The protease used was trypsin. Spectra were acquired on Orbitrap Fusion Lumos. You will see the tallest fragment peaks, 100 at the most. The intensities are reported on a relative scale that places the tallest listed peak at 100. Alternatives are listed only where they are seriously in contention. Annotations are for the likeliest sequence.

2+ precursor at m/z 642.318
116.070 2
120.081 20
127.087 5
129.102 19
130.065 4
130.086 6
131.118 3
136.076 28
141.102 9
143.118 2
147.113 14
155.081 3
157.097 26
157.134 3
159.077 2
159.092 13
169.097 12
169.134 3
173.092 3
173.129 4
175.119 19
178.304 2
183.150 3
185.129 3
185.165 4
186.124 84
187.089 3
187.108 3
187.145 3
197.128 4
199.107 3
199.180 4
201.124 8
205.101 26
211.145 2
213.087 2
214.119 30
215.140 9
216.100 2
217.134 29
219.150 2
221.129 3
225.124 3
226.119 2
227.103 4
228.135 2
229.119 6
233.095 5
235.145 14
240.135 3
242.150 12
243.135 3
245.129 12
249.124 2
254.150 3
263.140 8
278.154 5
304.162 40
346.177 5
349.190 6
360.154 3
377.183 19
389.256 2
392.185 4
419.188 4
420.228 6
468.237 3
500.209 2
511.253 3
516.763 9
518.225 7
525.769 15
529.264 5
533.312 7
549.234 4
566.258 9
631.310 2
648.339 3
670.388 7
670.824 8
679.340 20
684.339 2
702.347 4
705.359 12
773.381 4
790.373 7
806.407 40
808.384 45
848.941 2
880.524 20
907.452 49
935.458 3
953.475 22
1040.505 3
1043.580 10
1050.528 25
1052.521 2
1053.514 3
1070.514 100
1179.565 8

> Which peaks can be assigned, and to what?
175.119 y1 +R, 304.162 y2 +E, 419.188 y3 +D, 566.258 y4 +F, 679.340 y5 +I, 808.384 y6 +E, 907.452 y7 +V, 1070.514 y8 +Y, 214.119 b2 +NV, 377.183 b3 +Y, 549.234 y4-NH3, 790.373 y6-H2O, 360.154 b3-NH3, 186.124 a2, 349.190 a3, 201.124 internal VE-CO, 215.140 internal EI-CO, 225.124 internal EI-H2O, 229.119 internal VE, 235.145 internal VY-CO, 243.135 internal EI, 263.140 internal VY, 120.081 imm F, 136.076 imm Y

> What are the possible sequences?
1) NVYVEIFDER - 99%

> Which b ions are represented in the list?
b2 and b3.

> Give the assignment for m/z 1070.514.
What appears at m/z 1070.514 is y8, namely the last 8 residues (YVEIFDER), charge 1+.